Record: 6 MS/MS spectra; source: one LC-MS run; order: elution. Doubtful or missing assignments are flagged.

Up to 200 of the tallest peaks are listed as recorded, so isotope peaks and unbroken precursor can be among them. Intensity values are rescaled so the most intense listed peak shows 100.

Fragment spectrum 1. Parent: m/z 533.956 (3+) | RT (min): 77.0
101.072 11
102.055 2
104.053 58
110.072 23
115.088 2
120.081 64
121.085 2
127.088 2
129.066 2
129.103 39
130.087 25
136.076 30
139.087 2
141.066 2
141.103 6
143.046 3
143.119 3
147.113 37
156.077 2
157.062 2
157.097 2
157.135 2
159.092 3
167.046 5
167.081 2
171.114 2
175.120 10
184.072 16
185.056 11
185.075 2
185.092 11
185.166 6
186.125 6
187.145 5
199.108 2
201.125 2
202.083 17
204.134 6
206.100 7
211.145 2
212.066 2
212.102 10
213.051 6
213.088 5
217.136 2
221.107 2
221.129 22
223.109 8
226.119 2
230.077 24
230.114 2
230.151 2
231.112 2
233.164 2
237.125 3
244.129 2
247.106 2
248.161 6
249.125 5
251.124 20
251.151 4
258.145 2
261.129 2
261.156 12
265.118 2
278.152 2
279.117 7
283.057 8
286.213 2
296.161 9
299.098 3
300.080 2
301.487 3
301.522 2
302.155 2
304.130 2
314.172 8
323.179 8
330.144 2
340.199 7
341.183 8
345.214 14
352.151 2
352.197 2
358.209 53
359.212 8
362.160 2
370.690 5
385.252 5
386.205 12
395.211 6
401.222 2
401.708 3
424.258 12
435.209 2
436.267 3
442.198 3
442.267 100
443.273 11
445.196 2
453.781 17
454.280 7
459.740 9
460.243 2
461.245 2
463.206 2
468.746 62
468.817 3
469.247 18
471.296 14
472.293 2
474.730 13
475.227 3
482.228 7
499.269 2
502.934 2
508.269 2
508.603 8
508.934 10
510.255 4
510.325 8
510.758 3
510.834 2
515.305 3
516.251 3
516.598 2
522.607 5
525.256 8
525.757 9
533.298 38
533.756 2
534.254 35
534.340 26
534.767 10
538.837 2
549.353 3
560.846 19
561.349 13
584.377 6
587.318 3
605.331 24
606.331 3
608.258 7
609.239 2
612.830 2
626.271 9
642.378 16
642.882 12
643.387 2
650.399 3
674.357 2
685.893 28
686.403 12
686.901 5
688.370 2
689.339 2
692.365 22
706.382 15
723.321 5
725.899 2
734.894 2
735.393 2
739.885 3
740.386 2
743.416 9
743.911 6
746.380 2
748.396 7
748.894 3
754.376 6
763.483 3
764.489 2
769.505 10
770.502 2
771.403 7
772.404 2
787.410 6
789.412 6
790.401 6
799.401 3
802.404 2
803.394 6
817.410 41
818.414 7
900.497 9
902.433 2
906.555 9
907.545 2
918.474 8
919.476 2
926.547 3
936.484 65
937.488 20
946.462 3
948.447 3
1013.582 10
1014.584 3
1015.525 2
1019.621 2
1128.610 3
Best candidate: NDSYTLHK[+57.0215]ILPNK
Probability: 0.90
Molecular formula: C71H114N20O22 | Residues the ladder does not order: none
Matched peaks:
- Imm-H, 110.072
- y1-H2O, 129.103
- y1-NH3, 130.087
- Imm-Y, 136.076
- y1, 147.113
- a2, 202.083
- b2-H2O, 212.066
- b2-NH3, 213.051
- b2, 230.077
- y2-NH3, 244.129
- y2, 261.156
- b3-H2O, 299.098
- b3-NH3, 300.080
- y3-H2O, 340.199
- y3-NH3, 341.183
- SYT internal, 352.151
- TLH internal, 352.197
- y3, 358.209
- y3 iso1, 359.212
- y6 2+, 385.252
- LHK[+57.0215] internal, 436.267
- y7 2+, 453.781
- y7 2+ iso1, 454.280
- y4, 471.296
- y8 2+, 510.325
- LHK[+57.0215]I internal, 549.353
- y9 2+, 560.846
- y9 2+ iso1, 561.349
- y5, 584.377
- b10-H2O 2+, 612.830
- y10 2+, 642.378
- y10 2+ iso1, 642.882
- y10 2+ iso2, 643.387
- y11 2+, 685.893
- y12-NH3 2+, 734.894
- y12-NH3 2+ iso1, 735.393
- y12 2+, 743.416
- y7, 906.555

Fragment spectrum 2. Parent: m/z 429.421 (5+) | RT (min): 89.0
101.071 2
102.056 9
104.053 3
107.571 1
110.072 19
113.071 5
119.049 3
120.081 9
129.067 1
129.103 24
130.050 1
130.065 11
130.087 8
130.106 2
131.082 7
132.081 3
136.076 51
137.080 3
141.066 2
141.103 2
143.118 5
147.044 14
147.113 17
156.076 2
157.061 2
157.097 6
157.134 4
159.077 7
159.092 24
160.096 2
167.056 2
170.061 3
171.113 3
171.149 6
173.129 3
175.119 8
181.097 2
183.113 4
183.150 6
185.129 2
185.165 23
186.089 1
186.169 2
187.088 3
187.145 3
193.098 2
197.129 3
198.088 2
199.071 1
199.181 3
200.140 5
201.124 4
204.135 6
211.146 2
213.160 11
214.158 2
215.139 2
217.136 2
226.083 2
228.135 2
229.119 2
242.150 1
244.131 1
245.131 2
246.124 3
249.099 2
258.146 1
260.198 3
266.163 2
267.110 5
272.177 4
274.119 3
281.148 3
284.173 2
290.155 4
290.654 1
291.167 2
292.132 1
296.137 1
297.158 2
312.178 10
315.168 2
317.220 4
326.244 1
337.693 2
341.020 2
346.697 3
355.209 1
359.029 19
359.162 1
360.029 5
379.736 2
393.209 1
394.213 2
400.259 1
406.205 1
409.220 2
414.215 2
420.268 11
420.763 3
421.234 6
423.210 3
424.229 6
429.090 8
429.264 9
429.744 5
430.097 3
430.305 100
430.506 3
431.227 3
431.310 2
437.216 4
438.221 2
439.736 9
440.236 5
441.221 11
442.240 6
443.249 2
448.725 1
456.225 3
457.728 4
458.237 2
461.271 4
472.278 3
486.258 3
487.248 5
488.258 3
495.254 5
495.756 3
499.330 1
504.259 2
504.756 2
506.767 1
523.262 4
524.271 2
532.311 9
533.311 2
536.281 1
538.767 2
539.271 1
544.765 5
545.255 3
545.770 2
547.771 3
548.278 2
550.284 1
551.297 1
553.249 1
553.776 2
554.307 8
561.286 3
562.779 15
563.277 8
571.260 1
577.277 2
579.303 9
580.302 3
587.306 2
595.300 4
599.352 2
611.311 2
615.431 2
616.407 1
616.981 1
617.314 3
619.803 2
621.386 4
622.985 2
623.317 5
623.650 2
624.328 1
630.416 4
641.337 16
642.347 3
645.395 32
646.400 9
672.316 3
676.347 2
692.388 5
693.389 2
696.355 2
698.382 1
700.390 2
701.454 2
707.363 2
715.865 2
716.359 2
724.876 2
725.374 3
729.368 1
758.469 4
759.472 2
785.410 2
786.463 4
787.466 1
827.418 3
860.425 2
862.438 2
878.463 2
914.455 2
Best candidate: VGTGLEHPIGSSEWLHSAHK with an M+1 precursor
Probability: 0.90
Molecular formula: C95H144N28O29 | Protein's organism: Gallus gallus | Residues the ladder does not order: V1-G2, L5-H7, G10-S11
Matched peaks:
- Imm-E, 102.056
- Imm-H, 110.072
- a2, 129.103
- y1-NH3, 130.087
- y1, 147.113
- b2, 157.097
- Imm-W, 159.092
- Imm-W iso1, 160.096
- b3, 258.146
- y2-H2O, 266.163
- y5-H2O 2+, 281.148
- y2, 284.173
- y5 2+, 290.155
- y5 2+ iso1, 290.654
- HSA internal, 296.137
- b4-H2O, 297.158
- b4, 315.168
- y6-H2O 2+, 337.693
- y6 2+, 346.697
- y3, 355.209
- LHSA internal, 409.220
- y4-H2O, 424.229
- y7-NH3 2+, 431.227
- GLEH internal, 437.216
- GLEH internal iso1, 438.221
- y7 2+, 439.736
- y7 2+ iso1, 440.236
- y4, 442.240
- y8-H2O 2+, 495.254
- y8-H2O 2+ iso1, 495.756
- y8 2+, 504.259
- y8 2+ iso1, 504.756
- y9-H2O 2+, 538.767
- y9-H2O 2+ iso1, 539.271
- y9 2+, 547.771
- y9 2+ iso1, 548.278
- y5-H2O, 561.286
- y5, 579.303
- y5 iso1, 580.302
- y11 2+, 619.803
- y12 2+, 676.347
- y6, 692.388
- y6 iso1, 693.389
- y13-H2O 2+, 715.865
- y13-NH3 2+, 716.359
- y13 2+, 724.876
- y13 2+ iso1, 725.374
- y7, 878.463
- y16 2+, 914.455

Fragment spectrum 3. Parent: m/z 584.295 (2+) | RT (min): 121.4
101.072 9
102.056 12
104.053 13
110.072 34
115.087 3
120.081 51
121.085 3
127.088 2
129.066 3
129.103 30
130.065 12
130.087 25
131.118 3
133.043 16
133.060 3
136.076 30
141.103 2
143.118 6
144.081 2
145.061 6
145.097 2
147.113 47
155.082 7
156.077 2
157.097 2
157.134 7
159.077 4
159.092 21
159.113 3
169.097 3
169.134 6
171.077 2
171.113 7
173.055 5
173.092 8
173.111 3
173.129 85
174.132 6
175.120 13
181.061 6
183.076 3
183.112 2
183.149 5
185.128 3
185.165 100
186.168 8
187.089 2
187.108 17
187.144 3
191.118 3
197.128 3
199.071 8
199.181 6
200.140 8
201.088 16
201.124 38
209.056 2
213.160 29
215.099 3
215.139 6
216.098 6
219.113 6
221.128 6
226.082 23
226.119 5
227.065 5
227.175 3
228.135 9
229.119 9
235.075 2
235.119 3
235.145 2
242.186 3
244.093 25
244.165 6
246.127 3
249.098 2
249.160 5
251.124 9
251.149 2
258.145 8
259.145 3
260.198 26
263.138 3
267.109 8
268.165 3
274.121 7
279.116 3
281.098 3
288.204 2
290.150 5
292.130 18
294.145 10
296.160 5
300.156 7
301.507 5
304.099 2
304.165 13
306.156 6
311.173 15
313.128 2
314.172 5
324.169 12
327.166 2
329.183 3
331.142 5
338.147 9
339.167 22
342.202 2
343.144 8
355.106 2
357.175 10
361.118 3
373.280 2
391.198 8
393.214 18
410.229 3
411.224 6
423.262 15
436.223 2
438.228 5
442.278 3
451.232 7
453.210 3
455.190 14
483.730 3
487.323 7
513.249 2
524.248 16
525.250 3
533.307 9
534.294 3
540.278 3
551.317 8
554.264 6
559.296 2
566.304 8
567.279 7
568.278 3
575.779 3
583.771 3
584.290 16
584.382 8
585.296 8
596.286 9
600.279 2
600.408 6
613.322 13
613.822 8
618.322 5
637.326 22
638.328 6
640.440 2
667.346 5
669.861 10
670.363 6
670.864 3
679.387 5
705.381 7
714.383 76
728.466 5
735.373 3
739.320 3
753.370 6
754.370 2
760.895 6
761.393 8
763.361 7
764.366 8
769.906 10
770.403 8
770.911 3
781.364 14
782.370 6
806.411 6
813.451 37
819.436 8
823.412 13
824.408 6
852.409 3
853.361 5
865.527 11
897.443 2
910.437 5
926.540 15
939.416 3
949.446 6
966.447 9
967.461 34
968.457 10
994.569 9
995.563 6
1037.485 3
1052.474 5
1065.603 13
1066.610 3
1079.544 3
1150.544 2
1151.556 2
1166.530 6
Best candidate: SLGSWLAEHPA
Probability: 0.90
Molecular formula: C53H78N14O16 | Protein's organism: Gallus gallus | Residues the ladder does not order: S1-L2, P10-A11
Matched peaks:
- Imm-E, 102.056
- Imm-H, 110.072
- Imm-W, 159.092
- y2-H2O, 169.097
- a2, 173.129
- a2 iso1, 174.132
- b2-H2O, 183.112
- y2, 187.108
- b2, 201.124
- b3, 258.145
- LAE-H2O internal, 296.160
- y3-H2O, 306.156
- GSW-H2O internal, 313.128
- LAE internal, 314.172
- y3, 324.169
- b4-H2O, 327.166
- GSW internal, 331.142
- AEH internal, 338.147
- LAEH internal, 451.232
- y4, 453.210
- b5-H2O, 513.249
- y5, 524.248
- y5 iso1, 525.250
- parent-NH3 2+, 575.779
- parent 2+, 584.290
- y6, 637.326
- y6 iso1, 638.328
- y7, 823.412
- y7 iso1, 824.408
- y8, 910.437
- y9-H2O, 949.446
- y9, 967.461
- y9 iso1, 968.457

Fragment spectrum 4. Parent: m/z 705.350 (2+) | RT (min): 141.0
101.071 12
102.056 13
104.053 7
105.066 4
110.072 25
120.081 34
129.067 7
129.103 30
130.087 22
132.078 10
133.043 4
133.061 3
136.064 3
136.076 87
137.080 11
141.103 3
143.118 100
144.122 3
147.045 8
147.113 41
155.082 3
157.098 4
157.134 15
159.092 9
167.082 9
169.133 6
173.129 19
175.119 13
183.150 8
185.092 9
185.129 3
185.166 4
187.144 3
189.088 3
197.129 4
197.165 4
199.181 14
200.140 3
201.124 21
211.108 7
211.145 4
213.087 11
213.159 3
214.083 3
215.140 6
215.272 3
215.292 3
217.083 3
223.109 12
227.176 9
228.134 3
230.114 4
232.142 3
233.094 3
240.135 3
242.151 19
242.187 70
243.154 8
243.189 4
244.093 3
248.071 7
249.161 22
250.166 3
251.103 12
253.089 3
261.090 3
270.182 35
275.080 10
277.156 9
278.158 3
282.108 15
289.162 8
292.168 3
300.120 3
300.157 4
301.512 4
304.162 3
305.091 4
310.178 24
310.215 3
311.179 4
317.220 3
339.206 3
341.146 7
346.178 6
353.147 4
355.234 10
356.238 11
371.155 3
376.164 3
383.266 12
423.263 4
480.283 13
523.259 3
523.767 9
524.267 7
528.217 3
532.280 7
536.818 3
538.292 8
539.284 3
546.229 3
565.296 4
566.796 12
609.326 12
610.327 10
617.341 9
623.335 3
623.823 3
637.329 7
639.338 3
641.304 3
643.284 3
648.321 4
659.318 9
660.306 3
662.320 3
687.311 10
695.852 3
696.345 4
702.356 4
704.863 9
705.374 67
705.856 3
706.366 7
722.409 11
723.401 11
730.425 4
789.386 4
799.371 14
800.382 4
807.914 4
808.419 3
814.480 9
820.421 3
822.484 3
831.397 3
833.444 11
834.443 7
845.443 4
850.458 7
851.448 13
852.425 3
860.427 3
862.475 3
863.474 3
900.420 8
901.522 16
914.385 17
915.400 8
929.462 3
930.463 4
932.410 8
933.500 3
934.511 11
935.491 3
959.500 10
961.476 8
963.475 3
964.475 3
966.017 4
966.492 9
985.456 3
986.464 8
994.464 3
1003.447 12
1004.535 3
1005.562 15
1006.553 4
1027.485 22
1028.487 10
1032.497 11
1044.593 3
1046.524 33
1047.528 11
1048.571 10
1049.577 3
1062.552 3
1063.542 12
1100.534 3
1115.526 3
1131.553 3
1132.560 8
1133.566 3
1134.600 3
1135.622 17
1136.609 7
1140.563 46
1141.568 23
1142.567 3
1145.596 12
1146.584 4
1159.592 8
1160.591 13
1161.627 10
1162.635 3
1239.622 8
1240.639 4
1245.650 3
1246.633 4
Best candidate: YSISNDIHYGIK
Probability: 0.85
Also possible: another sequence or form 0.15
Molecular formula: C64H96N16O20 | Protein's organism: Gallus gallus | Residues the ladder does not order: N5-D6, G10-I11
Matched peaks:
- Imm-H, 110.072
- y1-H2O, 129.103
- y1-NH3, 130.087
- Imm-Y, 136.076
- Imm-Y iso1, 137.080
- y1, 147.113
- a2, 223.109
- b2-H2O, 233.094
- y2-H2O, 242.187
- y2-H2O iso1, 243.189
- b2, 251.103
- y3, 317.220
- b3-H2O, 346.178
- y4, 480.283
- y9 2+, 523.767
- y9 2+ iso1, 524.267
- y5, 617.341
- y11 2+, 623.823
- parent-H2O 2+, 696.345
- y6, 730.425
- y8, 959.500
- y9, 1046.524
- y9 iso1, 1047.528
- y11, 1246.633

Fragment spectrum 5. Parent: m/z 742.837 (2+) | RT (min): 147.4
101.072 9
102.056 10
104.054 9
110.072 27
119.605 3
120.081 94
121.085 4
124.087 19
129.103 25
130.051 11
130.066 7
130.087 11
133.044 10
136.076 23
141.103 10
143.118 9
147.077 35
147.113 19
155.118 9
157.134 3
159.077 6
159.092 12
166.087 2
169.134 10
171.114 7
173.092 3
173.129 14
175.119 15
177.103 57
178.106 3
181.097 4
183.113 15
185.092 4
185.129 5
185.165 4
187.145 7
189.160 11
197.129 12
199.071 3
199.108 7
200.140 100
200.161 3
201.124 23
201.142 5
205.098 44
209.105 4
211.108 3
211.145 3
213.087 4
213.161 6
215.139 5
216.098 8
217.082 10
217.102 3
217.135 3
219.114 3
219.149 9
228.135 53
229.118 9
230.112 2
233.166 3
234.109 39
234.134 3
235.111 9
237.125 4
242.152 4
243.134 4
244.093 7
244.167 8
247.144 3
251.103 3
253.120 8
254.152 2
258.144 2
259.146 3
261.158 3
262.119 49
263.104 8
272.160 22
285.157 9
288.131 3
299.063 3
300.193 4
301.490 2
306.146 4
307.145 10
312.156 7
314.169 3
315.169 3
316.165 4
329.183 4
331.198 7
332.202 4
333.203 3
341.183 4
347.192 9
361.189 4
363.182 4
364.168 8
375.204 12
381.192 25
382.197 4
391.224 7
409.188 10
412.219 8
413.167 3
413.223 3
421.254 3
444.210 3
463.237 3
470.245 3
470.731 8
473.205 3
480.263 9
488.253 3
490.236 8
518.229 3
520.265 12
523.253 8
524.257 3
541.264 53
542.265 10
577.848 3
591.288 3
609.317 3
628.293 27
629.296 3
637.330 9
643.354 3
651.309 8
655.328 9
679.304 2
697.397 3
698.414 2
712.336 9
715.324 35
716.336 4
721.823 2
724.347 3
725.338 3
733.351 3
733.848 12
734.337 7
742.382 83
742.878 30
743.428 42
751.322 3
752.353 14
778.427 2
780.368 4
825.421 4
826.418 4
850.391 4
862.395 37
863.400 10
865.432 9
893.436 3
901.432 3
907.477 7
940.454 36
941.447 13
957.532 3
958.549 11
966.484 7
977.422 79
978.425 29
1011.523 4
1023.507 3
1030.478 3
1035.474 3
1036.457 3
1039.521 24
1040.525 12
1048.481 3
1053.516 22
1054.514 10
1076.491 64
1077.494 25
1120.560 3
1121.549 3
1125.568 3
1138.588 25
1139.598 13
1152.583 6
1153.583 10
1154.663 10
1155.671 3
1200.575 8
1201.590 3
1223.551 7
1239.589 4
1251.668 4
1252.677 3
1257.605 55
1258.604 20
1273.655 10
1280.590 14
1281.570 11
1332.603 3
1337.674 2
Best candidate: unknown

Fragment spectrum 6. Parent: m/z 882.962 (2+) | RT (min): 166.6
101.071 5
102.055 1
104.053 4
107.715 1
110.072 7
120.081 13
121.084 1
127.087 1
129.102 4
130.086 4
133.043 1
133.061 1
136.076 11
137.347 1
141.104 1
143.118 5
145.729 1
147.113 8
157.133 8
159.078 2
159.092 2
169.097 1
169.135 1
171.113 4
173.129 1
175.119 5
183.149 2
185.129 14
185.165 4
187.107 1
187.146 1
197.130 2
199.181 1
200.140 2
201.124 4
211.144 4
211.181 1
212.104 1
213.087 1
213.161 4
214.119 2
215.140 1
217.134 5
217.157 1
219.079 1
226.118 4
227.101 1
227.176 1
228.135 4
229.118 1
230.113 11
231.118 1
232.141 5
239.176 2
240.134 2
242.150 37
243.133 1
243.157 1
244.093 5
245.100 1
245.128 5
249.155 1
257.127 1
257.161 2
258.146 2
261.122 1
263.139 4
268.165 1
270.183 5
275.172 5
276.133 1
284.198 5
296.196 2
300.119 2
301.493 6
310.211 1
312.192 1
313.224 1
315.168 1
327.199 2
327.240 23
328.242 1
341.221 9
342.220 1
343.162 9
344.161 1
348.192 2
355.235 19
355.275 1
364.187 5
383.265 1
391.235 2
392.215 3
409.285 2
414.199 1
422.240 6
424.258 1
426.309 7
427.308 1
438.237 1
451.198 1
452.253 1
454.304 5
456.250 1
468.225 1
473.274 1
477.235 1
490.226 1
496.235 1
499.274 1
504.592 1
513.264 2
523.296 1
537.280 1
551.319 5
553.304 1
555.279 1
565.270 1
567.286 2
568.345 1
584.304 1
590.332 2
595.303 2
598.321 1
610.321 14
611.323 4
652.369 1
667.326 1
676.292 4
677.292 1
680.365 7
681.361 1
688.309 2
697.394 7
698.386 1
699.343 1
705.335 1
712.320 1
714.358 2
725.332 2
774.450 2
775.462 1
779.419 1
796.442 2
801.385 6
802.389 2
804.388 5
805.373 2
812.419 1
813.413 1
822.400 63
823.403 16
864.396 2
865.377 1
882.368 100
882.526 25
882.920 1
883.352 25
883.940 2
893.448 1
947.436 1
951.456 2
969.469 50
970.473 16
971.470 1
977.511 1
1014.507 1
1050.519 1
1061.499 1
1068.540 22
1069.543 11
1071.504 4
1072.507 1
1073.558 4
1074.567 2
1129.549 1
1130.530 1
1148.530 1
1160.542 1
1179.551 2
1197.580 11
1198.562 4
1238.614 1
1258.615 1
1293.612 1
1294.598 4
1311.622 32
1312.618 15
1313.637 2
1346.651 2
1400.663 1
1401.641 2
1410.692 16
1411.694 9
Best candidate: ALGLVNEVFPDSTFQK
Probability: 0.99
Molecular formula: C81H125N19O25 | Protein's organism: Gallus gallus | Residues the ladder does not order: A1-L2, P10-D11, S12-T13
Matched peaks:
- Imm-Q, 101.071
- Imm-E, 102.055
- Imm-F, 120.081
- Imm-F iso1, 121.084
- y1-H2O, 129.102
- y1-NH3, 130.086
- LG-CO internal, 143.118
- y1, 147.113
- a2, 157.133
- LG internal, 171.113
- b2, 185.129
- LV-CO internal, 185.165
- EV-CO internal, 201.124
- PD internal, 213.087
- LV internal, 213.161
- VN internal, 214.119
- FP-CO internal, 217.134
- EV internal, 229.118
- b3, 242.150
- NE internal, 244.093
- FP internal, 245.128
- y2-H2O, 257.161
- y2-NH3, 258.146
- GLV internal, 270.183
- y2, 275.172
- FQ internal, 276.133
- LGL internal, 284.198
- PDS internal, 300.119
- a4, 327.240
- a4 iso1, 328.242
- VNE internal, 343.162
- b4, 355.235
- LGLV internal, 383.265
- y3, 422.240
- a5, 426.309
- a5 iso1, 427.308
- b5, 454.304
- b6-NH3, 551.319
- b6, 568.345
- y5, 610.321
- y5 iso1, 611.323
- PDSTFQ internal, 676.292
- PDSTFQ internal iso1, 677.292
- b7-NH3, 680.365
- b7, 697.394
- y7-H2O, 804.388
- y7-NH3, 805.373
- y7, 822.400
- y7 iso1, 823.403
- y8-H2O, 951.456
- y8, 969.469
- y8 iso1, 970.473
- y8 iso2, 971.470
- y9-H2O, 1050.519
- y9, 1068.540
- y9 iso1, 1069.543
- y10, 1197.580
- y11-H2O, 1293.612
- y11-NH3, 1294.598
- y11, 1311.622
- y11 iso1, 1312.618
- y12, 1410.692
- y12 iso1, 1411.694

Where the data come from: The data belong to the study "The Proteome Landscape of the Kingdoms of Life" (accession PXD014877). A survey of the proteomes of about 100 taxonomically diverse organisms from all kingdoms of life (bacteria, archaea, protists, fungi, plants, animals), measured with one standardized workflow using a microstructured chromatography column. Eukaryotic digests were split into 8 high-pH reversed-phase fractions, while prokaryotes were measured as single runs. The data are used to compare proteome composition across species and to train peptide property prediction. Experimental condition: organism: Gallus gallus; fraction: high-pH fraction 7. Digestion was done with trypsin. These are HCD spectra acquired on Q Exactive.